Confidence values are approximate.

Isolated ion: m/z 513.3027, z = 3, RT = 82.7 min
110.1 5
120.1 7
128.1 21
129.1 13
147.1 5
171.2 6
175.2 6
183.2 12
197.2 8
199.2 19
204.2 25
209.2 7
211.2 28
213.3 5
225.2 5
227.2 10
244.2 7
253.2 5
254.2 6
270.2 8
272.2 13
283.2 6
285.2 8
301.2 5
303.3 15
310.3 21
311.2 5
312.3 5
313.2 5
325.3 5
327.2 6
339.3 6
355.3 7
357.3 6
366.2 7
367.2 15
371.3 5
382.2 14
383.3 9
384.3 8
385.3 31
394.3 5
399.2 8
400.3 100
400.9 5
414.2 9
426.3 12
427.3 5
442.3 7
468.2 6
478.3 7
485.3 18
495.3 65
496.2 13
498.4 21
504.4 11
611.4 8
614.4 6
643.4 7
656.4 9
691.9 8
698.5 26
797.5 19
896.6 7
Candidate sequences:
1) [+42.0106]-LAGDDKVVSLIIPR (90%)
Modifications: acetylation on the N-terminus
Chemical formula: C69H120N18O21
Calculated mass: 1536.8875 Da
Bonds covered: 11 of 13
Peak annotations: {"128.1": "a1", "175.2": "y1", "199.2": "a2", "209.2": "b2-H2O", "227.2": "b2", "272.2": "y2", "367.2": "y3-H2O", "385.3": "y3", "399.2": "b4", "498.4": "y4", "611.4": "y5", "614.4": "a6", "656.4": "y12 2+", "691.9": "y13 2+", "698.5": "y6", "797.5": "y7", "896.6": "y8"}

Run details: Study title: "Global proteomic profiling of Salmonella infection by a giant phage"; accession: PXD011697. Sample conditions: organism: Salmonella enterica serovar Typhimurium; material: cells; medium: M9CA medium with glucose. The protease here was trypsin. Spectrometer: Orbitrap Fusion Lumos. Low-resolution MS/MS; allow 0.5 m/z on fragment masses.